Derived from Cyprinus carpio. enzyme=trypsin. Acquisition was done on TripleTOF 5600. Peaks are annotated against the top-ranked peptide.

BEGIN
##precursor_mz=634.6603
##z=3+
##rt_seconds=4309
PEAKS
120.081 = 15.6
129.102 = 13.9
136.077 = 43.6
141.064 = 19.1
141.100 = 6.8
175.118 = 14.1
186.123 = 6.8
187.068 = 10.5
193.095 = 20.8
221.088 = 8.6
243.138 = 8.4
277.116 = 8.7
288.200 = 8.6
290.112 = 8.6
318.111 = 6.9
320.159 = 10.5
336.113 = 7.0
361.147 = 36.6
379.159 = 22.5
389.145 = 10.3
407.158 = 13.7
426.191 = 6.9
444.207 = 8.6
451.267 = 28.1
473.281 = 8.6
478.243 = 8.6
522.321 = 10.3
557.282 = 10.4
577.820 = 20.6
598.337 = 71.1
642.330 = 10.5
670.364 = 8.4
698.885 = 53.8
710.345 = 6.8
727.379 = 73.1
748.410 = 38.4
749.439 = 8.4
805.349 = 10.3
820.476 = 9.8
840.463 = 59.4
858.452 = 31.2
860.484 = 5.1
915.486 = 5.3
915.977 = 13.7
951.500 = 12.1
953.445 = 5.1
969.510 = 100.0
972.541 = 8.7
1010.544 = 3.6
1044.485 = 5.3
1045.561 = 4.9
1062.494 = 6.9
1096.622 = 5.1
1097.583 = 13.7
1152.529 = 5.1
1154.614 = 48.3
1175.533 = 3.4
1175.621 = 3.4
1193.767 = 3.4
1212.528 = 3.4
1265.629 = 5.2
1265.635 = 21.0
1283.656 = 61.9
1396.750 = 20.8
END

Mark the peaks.
* 120.081 = Imm-F
* 136.077 = Imm-Y
* 175.118 = y1
* 186.123 = internal-GK
* 187.068 = b2
* 277.116 = internal-EF
* 288.200 = y2
* 320.159 = internal-GYV
* 379.159 = a4
* 389.145 = b4-H2O
* 407.158 = b4
* 444.207 = internal-EGKE
* 451.267 = y3
* 577.820 = y9++
* 598.337 = y4
* 642.330 = y10++
* 698.885 = y11++
* 710.345 = y5-NH3
* 727.379 = y5
* 748.410 = y12++
* 840.463 = y6
* 858.452 = y14++
* 915.977 = y15++
* 951.500 = y7-H2O
* 969.510 = y7
* 1044.485 = b10-H2O
* 1062.494 = b10
* 1097.583 = y8
* 1154.614 = y9
* 1265.635 = y10-H2O
* 1283.656 = y10
* 1396.750 = y11

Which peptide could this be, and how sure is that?
ADGYVLEGKELEFYLR
Probability correct: 0.99
Other possibilities: nothing close

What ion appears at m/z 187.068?
The ion observed at m/z 187.068 is b2. It represents the first 2 residues (AD), charge 1+.

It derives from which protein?
40S ribosomal protein S8 (A0A8C1MS58), residues 216 to 231; number of other genes with the same peptide: 8.